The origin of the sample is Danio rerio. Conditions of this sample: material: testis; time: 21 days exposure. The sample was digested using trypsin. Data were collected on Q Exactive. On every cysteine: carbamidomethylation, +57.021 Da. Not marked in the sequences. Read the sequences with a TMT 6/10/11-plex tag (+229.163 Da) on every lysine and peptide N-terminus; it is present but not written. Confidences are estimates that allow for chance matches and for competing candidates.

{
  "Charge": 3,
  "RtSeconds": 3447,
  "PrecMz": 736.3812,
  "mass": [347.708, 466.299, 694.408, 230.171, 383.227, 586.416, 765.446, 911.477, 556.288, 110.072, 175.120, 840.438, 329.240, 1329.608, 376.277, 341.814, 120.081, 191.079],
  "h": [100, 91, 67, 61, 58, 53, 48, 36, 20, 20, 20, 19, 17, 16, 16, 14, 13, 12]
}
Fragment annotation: y1+ +R = 175.120, y4+ +YAF = 556.288, y7+ +GNI = 840.438, y8+ +A = 911.477, y12+ = 1329.608, b1+ +V = 329.240, b2+ +H = 466.299, b4+ +LD = 694.408, b4++ = 347.708, b5+ +A = 765.446, b5++ = 383.227, immonium H = 110.072, immonium F = 120.081, tag ion = 230.171
Candidate: VHLDAITSDDAGNIYAFR (confident, 99%)
PTMs: only the fixed ones
Molecular formula: C95[13C]4H152N25[15N]O31
Calculated monoisotopic mass: 2206.1221 Da
Error: -0.2 ppm
Bond coverage: 9 of 17
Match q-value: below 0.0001
Protein match: Hemopexin (hpx, Q6PHG2)
Protein positions: 263-280
Species: Danio rerio
Residues whose order the peaks leave open: L3-D4, T7-D10, G12-I14, Y15-F17